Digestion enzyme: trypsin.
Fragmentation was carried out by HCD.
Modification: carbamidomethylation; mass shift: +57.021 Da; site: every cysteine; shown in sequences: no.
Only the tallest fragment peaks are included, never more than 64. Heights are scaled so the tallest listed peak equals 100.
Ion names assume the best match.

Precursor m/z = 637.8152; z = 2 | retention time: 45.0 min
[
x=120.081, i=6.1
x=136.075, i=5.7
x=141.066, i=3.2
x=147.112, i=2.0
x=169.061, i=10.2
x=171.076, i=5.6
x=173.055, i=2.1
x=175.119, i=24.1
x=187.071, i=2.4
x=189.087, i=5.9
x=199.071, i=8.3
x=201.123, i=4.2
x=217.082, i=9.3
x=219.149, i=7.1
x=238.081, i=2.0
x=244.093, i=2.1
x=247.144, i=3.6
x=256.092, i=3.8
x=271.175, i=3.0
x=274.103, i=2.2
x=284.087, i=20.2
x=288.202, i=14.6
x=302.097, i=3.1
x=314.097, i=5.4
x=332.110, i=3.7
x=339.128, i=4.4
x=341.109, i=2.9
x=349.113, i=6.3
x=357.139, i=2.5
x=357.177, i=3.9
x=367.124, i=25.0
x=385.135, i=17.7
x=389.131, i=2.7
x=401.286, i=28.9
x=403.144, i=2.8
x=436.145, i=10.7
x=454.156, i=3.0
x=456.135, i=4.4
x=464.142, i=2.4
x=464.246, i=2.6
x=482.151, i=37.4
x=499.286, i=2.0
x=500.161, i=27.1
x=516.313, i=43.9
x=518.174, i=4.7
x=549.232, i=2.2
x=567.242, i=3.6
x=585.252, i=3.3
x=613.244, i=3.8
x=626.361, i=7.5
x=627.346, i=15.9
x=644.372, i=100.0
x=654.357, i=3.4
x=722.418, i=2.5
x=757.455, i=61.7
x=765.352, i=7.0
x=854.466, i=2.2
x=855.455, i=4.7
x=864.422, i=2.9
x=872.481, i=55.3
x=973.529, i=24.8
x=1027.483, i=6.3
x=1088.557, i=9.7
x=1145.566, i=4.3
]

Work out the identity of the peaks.
y1+ 175.119
y2+ 288.202
y3+ 401.286
y4+ 516.313
y5+ 644.372
y6+ 757.455
y7+ 872.481
y8+ 973.529
y9+ 1088.557
b2+ 187.071
b3+ 302.097
b4+ 403.144
b5+ 518.174
y2-NH3+ 271.175
y4-NH3+ 499.286
y5-H2O+ 626.361
y5-NH3+ 627.346
y7-H2O+ 854.466
y7-NH3+ 855.455
b2-H2O+ 169.061
b3-H2O+ 284.087
b4-H2O+ 385.135
b5-H2O+ 500.161
b6-H2O+ 613.244
a3+ 274.103
internal GD 173.055
internal DT-CO 189.087
internal DT-H2O 199.071
internal DT 217.082
internal QD 244.093
internal DTD-H2O 314.097
internal DTD 332.110
internal DIQ 357.177
internal GDTD 389.131

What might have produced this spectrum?
EGDTDIQDLLR 0.99

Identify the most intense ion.
At m/z 644.372: y5+, corresponding to the last 5 residues (QDLLR), charge 1+.